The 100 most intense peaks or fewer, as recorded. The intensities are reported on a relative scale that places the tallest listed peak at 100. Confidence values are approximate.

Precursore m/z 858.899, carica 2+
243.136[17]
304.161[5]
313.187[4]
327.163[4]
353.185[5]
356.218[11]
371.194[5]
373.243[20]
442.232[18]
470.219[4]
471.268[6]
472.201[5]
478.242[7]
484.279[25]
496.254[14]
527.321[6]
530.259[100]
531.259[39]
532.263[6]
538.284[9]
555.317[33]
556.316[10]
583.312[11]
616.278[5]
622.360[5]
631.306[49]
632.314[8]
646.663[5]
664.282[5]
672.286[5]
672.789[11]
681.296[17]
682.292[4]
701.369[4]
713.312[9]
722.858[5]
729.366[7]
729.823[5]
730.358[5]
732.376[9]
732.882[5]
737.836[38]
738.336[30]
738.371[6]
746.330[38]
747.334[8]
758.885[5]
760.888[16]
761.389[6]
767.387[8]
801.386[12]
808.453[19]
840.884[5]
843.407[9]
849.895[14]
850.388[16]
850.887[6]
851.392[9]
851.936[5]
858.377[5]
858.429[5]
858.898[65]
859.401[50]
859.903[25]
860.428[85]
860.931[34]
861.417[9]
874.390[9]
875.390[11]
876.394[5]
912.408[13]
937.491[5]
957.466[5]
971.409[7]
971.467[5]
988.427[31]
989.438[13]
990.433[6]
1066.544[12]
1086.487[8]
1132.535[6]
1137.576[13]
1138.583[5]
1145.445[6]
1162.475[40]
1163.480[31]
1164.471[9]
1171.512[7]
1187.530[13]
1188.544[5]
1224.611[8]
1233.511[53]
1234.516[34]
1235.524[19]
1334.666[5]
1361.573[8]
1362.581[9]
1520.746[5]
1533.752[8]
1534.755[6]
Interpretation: IELQAC[+71.0371]NQDTPEER (almost certain)
Formula: C69H113N21O28S | Theoretical neutral mass: 1715.7785 Da | Explained intensity: 66% | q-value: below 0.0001 | Observed mass: 1715.783 Da | Stretches of unproven order: I1-E2, P11-E12, E13-R14
Fragment matches: 304.161 y2, 530.259 y4, 631.306 y5, 746.330 y6, 874.390 y7, 988.427 y8, 1162.475 y9, 1233.511 y10, 1361.573 y11, 681.296 y11 2+, 737.836 y12 2+, 243.136 b2, 356.218 b3, 484.279 b4, 555.317 b5, 729.366 b6, 843.407 b7, 971.467 b8, 1086.487 b9, 1187.530 b10, 971.409 y8-NH3, 1145.445 y9-NH3, 672.286 y11-H2O 2+, 672.789 y11-NH3 2+, 538.284 b5-NH3, 527.321 a5, 701.369 a6, 849.895 precursor-H2O 2+, 858.898 precursor 2+, 313.187 int(LQA), 353.185 int(ELQ-H2O), 371.194 int(ELQ), 442.232 int(ELQA), 531.259 y4 isotope, 532.263 y4 2nd isotope, 556.316 b5 isotope, 632.314 y5 isotope, 738.336 y12 2+ isotope, 747.334 y6 isotope, 859.401 precursor 2+ isotope, 859.903 precursor 2+ 2nd isotope, 989.438 y8 isotope, 990.433 y8 2nd isotope, 1163.480 y9 isotope, 1188.544 b10 isotope, 1234.516 y10 isotope, 1235.524 y10 2nd isotope, 1362.581 y11 isotope

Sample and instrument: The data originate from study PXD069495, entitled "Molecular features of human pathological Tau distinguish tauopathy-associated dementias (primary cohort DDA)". In terms of species, the sample is from Homo sapiens. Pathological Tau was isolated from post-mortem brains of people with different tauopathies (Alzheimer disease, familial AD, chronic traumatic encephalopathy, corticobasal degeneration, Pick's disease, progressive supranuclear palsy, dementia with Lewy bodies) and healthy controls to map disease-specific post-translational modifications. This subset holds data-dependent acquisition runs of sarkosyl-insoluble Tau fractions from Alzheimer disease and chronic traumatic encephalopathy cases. Protease for the digest: trypsin. Instrument = timsTOF Pro.